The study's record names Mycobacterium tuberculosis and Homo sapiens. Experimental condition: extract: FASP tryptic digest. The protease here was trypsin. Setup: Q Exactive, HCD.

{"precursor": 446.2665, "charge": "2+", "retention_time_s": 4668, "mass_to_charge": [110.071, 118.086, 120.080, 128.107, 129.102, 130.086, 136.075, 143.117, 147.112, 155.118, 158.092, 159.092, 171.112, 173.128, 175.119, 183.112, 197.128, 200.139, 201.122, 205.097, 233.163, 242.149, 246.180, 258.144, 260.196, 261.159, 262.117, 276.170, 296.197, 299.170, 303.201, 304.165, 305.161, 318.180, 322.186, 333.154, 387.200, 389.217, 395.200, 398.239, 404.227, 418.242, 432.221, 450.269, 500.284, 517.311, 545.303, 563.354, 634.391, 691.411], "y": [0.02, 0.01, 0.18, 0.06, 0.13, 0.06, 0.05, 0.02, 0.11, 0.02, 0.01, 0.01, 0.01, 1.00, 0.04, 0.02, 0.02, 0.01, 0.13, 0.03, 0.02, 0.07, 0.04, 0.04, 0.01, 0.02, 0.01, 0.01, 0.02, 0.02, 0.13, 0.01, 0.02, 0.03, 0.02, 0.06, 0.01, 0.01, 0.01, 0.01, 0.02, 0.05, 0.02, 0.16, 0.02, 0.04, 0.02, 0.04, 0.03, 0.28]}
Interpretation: SLGAIFGVK, probability 0.99
Elemental formula: C42H70N10O11 | Calculated monoisotopic mass: 890.5226 Da | Matched intensity: 81% | Cleavages seen: 7 of 8 | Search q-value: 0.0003 | From protein: Sulfide:quinone oxidoreductase, mitochondrial (SQOR, Q9Y6N5) | Position in protein: 232-240 | Taxon: Homo sapiens | Measured neutral mass: 890.518 Da | Termini: one end was not made by the enzyme | Order not shown by the fragments: S1-L2
Assigned peaks:
147.112	y1 +K
246.180	y2 +V
303.201	y3 +G
450.269	y4 +F
563.354	y5 +I
634.391	y6 +A
691.411	y7 +G
201.122	b2 +SL
258.144	b3 +G
129.102	y1-H2O
130.086	y1-NH3
183.112	b2-H2O
173.128	a2
143.117	internal-LG-CO
171.112	internal-LG
205.097	internal-FG
233.163	internal-IF-CO
242.149	internal-LGA
261.159	internal-IF
304.165	internal-FGV
318.180	internal-IFG
389.217	internal-GAIF
120.080	imm. F